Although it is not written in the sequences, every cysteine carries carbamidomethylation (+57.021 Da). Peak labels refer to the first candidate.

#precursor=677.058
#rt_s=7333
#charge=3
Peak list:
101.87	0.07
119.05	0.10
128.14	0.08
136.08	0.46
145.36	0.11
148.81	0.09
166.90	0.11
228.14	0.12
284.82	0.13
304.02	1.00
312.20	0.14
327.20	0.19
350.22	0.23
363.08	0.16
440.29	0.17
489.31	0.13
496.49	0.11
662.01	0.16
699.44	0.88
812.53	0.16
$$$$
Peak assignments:
136.08 Y immonium
228.14 int. LN
327.20 b3
350.22 y6(2+)
440.29 b4
489.31 y4
699.44 y6
812.53 y7
Call: VLNILEESGVYLPLTLQK - 90%
Modifications: none
Theoretical neutral mass: 2028.1507 Da
Bond coverage: 5 of 17
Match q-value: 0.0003
Source protein: Nickel transport system periplasmic component (nikA, A0AAI8QH13)
Protein positions: 483-500
Protein's organism: Helicobacter cinaedi
Measured neutral mass: 2028.152 Da

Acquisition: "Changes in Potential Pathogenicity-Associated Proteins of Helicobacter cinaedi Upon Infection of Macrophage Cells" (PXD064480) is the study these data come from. The analysed material came from Helicobacter cinaedi CCUG 18818 = ATCC BAA-847. Sample details: strain: ATCC BAA-847. Protein digestion was performed with trypsin. The mass spectrometer was Q Exactive HF.